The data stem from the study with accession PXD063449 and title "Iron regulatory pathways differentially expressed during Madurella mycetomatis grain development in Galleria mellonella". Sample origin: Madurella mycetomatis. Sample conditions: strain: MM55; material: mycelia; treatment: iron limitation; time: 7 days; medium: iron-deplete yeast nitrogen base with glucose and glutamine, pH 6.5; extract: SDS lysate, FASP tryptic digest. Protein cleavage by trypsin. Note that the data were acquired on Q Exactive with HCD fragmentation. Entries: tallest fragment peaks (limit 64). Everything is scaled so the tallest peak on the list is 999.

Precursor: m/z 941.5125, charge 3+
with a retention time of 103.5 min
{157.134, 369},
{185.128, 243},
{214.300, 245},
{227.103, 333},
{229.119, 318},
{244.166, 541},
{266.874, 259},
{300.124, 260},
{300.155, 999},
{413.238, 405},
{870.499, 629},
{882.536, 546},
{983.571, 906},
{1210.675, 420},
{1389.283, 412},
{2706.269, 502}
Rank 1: ALDLIDKLTPEIMQEIEGVLDNKPK
Assignment confidence: 90%
Formula: C125H212N30O41S
Monoisotopic mass: 2821.5147 Da
Share of listed intensity explained: 72%
Cleavages seen: 7 of 24
Fragment annotation: {"300.155": "b3", "983.571": "b9", "870.499": "y8", "882.536": "b8", "244.166": "y2", "413.238": "b4", "157.134": "a2", "227.103": "int PE", "229.119": "int LD", "185.128": "b2"}